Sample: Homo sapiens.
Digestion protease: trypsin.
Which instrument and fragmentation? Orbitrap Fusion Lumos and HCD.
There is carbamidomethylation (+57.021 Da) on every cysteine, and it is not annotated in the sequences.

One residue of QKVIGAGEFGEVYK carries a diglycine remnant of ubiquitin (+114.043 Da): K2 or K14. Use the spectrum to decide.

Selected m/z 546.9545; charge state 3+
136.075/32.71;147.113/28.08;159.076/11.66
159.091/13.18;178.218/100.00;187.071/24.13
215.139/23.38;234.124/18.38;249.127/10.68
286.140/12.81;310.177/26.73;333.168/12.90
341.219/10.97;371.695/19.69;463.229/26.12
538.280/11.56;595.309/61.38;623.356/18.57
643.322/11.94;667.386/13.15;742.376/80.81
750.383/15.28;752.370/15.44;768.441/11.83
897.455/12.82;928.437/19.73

The modification must be on K2, not on K14, to fit y1 at 147.113, y5 at 595.309 and y6 at 742.376. The position is K2, as in QK(gg)VIGAGEFGEVYK.

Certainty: high, 99%
Labelled peaks:
m/z 136.075: imm(Y)
m/z 147.113: y1
m/z 159.076: int GE-CO
m/z 187.071: int GE
m/z 286.140: int GEV
m/z 310.177: y2
m/z 341.219: int VIGA
m/z 371.695: y6 2+
m/z 538.280: y4
m/z 595.309: y5
m/z 623.356: b5-NH3
m/z 742.376: y6
m/z 768.441: b7
m/z 928.437: y8